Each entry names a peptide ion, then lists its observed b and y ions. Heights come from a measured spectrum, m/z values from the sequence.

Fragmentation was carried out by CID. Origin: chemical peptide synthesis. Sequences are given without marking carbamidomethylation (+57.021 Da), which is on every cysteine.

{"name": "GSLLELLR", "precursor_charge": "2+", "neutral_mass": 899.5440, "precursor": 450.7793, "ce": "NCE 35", "peak_list": [[145.061, 15, "b2"], [175.119, 145, "y1"], [258.145, 183, "b3"], [288.203, 265, "y2"], [322.211, 29, "y5++"], [371.229, 423, "b4"], [378.753, 502, "y6++"], [401.287, 348, "y3"], [500.271, 195, "b5"], [530.330, 999, "y4"], [613.356, 199, "b6"], [643.414, 651, "y5"], [726.440, 222, "b7"], [756.498, 116, "y6"], [843.530, 1, "y7"]]}

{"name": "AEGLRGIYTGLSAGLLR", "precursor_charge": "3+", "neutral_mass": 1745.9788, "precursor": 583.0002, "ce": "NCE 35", "peak_list": [[175.119, 19, "y1"], [201.087, 17, "b2"], [201.147, 17, "y3++"], [258.108, 16, "b3"], [265.176, 10, "y5++"], [288.203, 63, "y2"], [308.692, 52, "y6++"], [365.235, 51, "y7++"], [371.193, 10, "b4"], [401.287, 145, "y3"], [430.735, 26, "b8++"], [444.269, 92, "y9++"], [458.309, 999, "y4"], [481.259, 98, "b9++"], [509.769, 141, "b10++"], [525.801, 43, "y10++"], [527.294, 27, "b5"], [529.346, 360, "y5"], [566.311, 438, "b11++"], [584.315, 2, "b6"], [609.828, 162, "b12++"], [610.854, 137, "y12++"], [616.378, 590, "y6"], [645.346, 276, "b13++"], [673.857, 161, "b14++"], [688.904, 11, "y13++"], [697.399, 73, "b7"], [729.462, 72, "y7"], [730.399, 139, "b15++"], [745.446, 53, "y14++"], [773.957, 77, "y15++"], [786.483, 177, "y8"], [786.941, 177, "b16++"], [838.478, 4, "y16++"], [860.462, 48, "b8"], [887.531, 21, "y9"], [961.510, 28, "b9"], [1018.532, 67, "b10"], [1050.594, 9, "y10"], [1131.616, 10, "b11"], [1289.685, 2, "b13"]]}

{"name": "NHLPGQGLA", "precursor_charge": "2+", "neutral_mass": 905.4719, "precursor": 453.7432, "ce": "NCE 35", "peak_list": [[203.139, 11, "y2"], [252.109, 9, "b2"], [260.137, 20, "b5++"], [260.160, 20, "y3"], [324.167, 3, "b6++"], [352.677, 54, "b7++"], [365.193, 47, "b3"], [388.219, 13, "y4"], [409.219, 999, "b8++"], [445.241, 69, "y5"], [462.246, 3, "b4"], [519.267, 6, "b5"], [542.293, 56, "y6"], [647.326, 62, "b6"], [655.377, 6, "y7"], [704.347, 150, "b7"], [792.436, 1, "y8"], [817.432, 15, "b8"]]}